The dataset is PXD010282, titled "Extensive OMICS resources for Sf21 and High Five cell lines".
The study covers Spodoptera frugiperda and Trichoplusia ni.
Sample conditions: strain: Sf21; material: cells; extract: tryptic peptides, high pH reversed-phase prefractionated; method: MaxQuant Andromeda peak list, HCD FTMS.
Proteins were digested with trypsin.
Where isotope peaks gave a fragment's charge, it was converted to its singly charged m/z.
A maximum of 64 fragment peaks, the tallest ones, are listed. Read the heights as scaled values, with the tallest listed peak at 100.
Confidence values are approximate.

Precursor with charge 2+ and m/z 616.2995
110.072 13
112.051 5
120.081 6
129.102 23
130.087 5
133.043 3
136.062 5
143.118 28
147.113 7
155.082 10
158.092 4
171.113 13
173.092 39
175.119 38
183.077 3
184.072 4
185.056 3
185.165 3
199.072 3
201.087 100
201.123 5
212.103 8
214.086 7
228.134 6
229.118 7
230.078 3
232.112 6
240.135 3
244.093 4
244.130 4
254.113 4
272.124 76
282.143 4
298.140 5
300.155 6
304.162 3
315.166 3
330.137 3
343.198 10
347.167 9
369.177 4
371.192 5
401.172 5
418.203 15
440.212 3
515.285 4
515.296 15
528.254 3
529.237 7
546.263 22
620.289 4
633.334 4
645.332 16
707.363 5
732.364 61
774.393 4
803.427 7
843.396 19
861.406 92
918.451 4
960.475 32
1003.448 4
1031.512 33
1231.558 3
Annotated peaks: y1 175.119, y3 347.167, y4 418.203, y5 546.263, y6 645.332, y7 732.364, y8 861.406, y9 960.475, y10 1031.512, b2 201.087, b3 272.124, b4 371.192, y1-17 158.092, y5-18 528.254, y5-17 529.237, y8-18 843.396, b2-18 183.077, b3-18 254.113, a2 173.092, a3 244.130, a4 343.198, int AV-28 143.118, int AV 171.113, int VE-28 201.123, int VQ 228.134, int VE 229.118, int AGD 244.093, int EAV-18 282.143, int EAV 300.155, int SVQ 315.166
Assignment: AEAVESVQAGDR (prob. 0.99)
Monoisotopic mass: 1230.5840 Da
Precursor mass error: +0.3 ppm
Bond coverage: 9 of 11
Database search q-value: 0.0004
Order not fixed by the main ion series: A1-E2, G10-D11